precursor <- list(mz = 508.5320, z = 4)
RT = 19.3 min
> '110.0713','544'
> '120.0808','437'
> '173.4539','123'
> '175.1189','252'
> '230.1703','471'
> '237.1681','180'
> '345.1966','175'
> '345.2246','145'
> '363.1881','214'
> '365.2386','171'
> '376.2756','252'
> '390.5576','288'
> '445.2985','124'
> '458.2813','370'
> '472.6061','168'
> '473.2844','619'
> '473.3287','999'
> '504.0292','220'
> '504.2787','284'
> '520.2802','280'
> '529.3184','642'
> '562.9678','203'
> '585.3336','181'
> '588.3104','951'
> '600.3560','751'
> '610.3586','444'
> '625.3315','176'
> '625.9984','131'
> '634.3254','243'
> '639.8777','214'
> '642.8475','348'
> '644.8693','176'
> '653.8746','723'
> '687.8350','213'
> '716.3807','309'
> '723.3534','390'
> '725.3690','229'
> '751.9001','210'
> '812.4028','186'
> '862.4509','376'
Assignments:
| m/z | ion |
|---|---|
| 175.1189 | y1 +R |
| 345.2246 | y3 +AV |
| 473.2844 | y4 +Q |
| 588.3104 | y5 +D |
| 725.3690 | y6 +H |
| 363.1881 | y6²⁺ |
| 812.4028 | y7 +S |
| 585.3336 | y8²⁺ +K[+229.1629] |
| 390.5576 | y8³⁺ |
| 642.8475 | y9²⁺ +D |
| 716.3807 | y10²⁺ +F |
| 751.9001 | y11²⁺ +A |
| 345.1966 | b1 +[+229.1629]-D |
| 458.2813 | b2 +L |
| 529.3184 | b3 +A |
| 600.3560 | b4 +A |
| 862.4509 | b6 +FD |
| 610.3586 | b7²⁺ +K[+229.1629] |
| 653.8746 | b8²⁺ +S |
| 520.2802 | b10³⁺ +HD |
| 562.9678 | b11³⁺ +Q |
| 644.8693 | b8-H2O²⁺ |
| 504.0292 | parent-H2O⁴⁺ |
| 504.2787 | parent-NH3⁴⁺ |
| 445.2985 | K[+229.1629]S internal |
| 110.0713 | H immonium |
| 120.0808 | F immonium |
| 230.1703 | tag ion |
Leading candidate: [+229.1629]-DLAAFDK[+229.1629]SHDQAVR - 99%
Calculated monoisotopic mass: 2030.0951 Da | Precursor mass error: +1.9 ppm | Intensity explained: 76% | Neutral mass: 2030.099 Da | Residues whose order the peaks leave open: A12-V13

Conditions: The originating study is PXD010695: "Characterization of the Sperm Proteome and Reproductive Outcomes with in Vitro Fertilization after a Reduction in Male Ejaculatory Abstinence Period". Sample: Homo sapiens. Sample conditions: material: sperm from semen; clinical group: normal. Digestion enzyme: trypsin. Mass spectrometer Orbitrap Fusion, fragmentation HCD.